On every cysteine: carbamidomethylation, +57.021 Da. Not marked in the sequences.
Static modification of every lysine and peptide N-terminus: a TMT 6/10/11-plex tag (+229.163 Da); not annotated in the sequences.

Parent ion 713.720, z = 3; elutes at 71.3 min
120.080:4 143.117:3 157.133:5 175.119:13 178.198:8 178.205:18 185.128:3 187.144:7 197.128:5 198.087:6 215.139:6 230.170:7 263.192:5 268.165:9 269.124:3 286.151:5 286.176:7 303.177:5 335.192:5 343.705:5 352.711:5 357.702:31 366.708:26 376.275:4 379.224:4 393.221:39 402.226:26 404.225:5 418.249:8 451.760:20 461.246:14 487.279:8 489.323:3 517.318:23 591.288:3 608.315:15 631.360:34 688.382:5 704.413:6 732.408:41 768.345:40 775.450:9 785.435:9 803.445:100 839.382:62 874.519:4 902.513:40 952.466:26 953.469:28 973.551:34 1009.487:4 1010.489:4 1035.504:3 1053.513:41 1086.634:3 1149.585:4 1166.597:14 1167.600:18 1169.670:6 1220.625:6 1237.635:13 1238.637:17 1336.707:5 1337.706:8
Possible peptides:
#1 STVNTAVALTLACFGTQR | 0.99
Mods: only the fixed ones
Calculated mass: 2138.1357 Da
Intensity explained: 74%
Bonds covered: 16 of 17
Precursor neutral mass: 2138.138 Da
Fragment assignments: b6 (803.445), y7 (839.382), b5 (732.408), y9 (1053.513), b7 (902.513), y6 (768.345), b4 (631.360), b8 (973.551), y8 M+1 (953.469), y8 (952.466), b3 (517.318), y10 M+1 (1167.600), y11 M+1 (1238.637), y5 (608.315), y10 (1166.597), y4 (461.246), y11 (1237.635), y1 (175.119), int ALT-H2O (268.165), a6 (775.450), b6-H2O (785.435), b2 (418.249), int ALT (286.176), cleaved tag (230.170), int LT-CO (187.144), b10-H2O (1169.670), int LT (215.139), a5 (704.413), int AL-CO (157.133), y3 (404.225), y2 (303.177), y2-NH3 (286.151), int LT-H2O (197.128), y12 (1336.707), immonium F (120.080), a7 (874.519), y9-H2O (1035.504), y5-NH3 (591.288), int AL (185.128), a3 (489.323), b9 (1086.634)

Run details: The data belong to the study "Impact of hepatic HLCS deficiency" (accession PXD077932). The sample is from Mus musculus. Sample details: run type: fraction series; material: liver; genotype: Hlcs floxed; time: 24 h fasted; tmt mix: eGFP-injected control and iCre-injected Hlcs liver knockout; fraction: 23. Protease: trypsin. Acquisition details: instrument Orbitrap Fusion Lumos, fragmentation HCD.